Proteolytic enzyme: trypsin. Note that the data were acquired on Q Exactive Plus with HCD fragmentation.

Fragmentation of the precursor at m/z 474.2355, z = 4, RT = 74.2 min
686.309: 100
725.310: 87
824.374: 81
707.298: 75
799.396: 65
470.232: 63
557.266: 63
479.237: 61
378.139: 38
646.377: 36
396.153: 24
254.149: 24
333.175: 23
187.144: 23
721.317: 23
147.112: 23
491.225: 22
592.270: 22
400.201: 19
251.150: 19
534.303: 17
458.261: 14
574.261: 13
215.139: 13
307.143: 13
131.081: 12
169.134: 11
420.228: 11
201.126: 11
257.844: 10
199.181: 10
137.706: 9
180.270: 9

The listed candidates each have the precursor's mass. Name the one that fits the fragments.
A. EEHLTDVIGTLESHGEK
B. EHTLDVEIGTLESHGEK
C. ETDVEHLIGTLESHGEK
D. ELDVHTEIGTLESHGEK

Selected: A, EEHLTDVIGTLESHGEK.

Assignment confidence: 0.99
Marked peaks:
- 147.112: y(1)
- 333.175: y(3)
- 470.232: y(4)
- 557.266: y(5)
- 686.309: y(6)
- 799.396: y(7)
- 400.201: y(7)^2+
- 479.237: y(9)^2+
- 396.153: b(3)
- 725.310: b(6)
- 824.374: b(7)
- 378.139: b(3)-H2O
- 491.225: b(4)-H2O
- 592.270: b(5)-H2O
- 707.298: b(6)-H2O
- 187.144: internal-LT-CO
- 215.139: internal-LT
- 251.150: internal-HL